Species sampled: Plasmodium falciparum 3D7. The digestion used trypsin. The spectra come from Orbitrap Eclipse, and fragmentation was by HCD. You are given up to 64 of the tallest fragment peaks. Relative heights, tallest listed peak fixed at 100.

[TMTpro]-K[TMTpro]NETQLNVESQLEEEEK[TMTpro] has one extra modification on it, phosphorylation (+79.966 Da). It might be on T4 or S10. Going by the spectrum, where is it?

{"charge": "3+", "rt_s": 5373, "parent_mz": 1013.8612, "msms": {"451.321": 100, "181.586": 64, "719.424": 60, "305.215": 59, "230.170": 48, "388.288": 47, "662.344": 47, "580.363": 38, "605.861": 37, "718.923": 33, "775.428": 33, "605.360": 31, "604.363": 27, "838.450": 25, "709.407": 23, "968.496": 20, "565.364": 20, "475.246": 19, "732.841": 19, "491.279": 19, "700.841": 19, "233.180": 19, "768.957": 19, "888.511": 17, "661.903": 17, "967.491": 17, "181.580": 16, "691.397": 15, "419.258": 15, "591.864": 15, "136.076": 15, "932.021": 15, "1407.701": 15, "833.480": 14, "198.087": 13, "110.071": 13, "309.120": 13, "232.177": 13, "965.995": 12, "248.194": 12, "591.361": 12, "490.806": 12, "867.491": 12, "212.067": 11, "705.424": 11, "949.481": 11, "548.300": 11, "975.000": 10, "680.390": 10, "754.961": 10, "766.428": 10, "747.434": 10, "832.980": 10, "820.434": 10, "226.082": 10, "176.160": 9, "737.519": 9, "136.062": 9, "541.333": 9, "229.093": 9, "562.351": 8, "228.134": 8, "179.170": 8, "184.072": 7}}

Compatible with b(5)++ at 605.360, b(6)++ at 661.903 and b(7)++ at 718.923: S10. Not compatible: T4. The modification is placed on S10, which gives [TMTpro]-K[TMTpro]NETQLNVES[Phospho]QLEEEEK[TMTpro].

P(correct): 99%
Matched peaks:
451.321 → y(1)+
305.215 → intact tag
580.363 → y(2)+
605.861 → b(5)++ isotope
718.923 → b(7)++
605.360 → b(5)++
838.450 → y(4)+
709.407 → y(3)+
968.496 → y(5)+ isotope
475.246 → y(5)-H2O++
661.903 → b(6)++
967.491 → y(5)+
691.397 → y(3)-H2O+
833.480 → b(9)++ isotope
490.806 → b(3)++
867.491 → b(10)-H3PO4++
949.481 → y(5)-H2O+
832.980 → b(9)++
820.434 → y(4)-H2O+
737.519 → b(1)+
541.333 → b(4)++
562.351 → y(2)-H2O+